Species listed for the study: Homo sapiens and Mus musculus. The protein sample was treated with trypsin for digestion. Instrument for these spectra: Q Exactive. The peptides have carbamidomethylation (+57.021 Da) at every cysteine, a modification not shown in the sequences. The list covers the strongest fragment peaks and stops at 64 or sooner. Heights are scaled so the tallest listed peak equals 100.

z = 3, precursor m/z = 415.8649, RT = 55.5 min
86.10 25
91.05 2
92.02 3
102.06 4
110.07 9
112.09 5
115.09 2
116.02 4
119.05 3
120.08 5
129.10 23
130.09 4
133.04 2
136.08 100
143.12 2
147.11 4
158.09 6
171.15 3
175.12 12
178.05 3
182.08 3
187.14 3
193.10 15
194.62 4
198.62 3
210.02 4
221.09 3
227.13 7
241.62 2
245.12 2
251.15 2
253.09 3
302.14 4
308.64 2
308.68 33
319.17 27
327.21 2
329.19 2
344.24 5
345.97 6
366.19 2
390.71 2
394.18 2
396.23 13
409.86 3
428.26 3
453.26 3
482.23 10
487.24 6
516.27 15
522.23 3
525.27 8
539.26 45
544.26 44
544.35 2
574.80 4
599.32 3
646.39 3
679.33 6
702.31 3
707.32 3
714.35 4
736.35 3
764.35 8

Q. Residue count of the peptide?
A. 11 residues in total.

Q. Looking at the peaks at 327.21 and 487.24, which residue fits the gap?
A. Delta = 160.03; match: cysteine (C) with carbamidomethylation (residue mass 160.03).

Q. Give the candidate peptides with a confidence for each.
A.
1. RLGCGYGYGSR - 0.99

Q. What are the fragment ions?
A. 136.08 Y immonium | 539.26 y5+ | 544.26 b5+ | 319.17 y3+ | 86.10 L/I immonium | 193.10 internal GY-CO | 516.27 a5+ | 175.12 y1+ | 482.23 y4+ | 764.35 b7+ | 679.33 a6+ | 158.09 y1-NH3+ | 487.24 b4+ | 112.09 R-NH3 immonium | 302.14 y3-NH3+ | 522.23 y5-NH3+ | 221.09 internal GY | 702.31 y6+ | 707.32 b6+ | 409.86 parent-H2O+++ | 736.35 a7+ | 133.04 C(cam) immonium | 241.62 y4++ | 327.21 b3+ | 245.12 y2-NH3+

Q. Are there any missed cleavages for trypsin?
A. Cleavage did not occur after R1; the total is 1.

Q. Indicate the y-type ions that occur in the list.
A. y1, y3, y4, y5 and y6.

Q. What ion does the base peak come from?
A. The identity of the m/z 136.08 peak is Y immonium: the immonium ion of tyrosine.

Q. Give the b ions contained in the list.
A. b3, b4, b5, b6 and b7.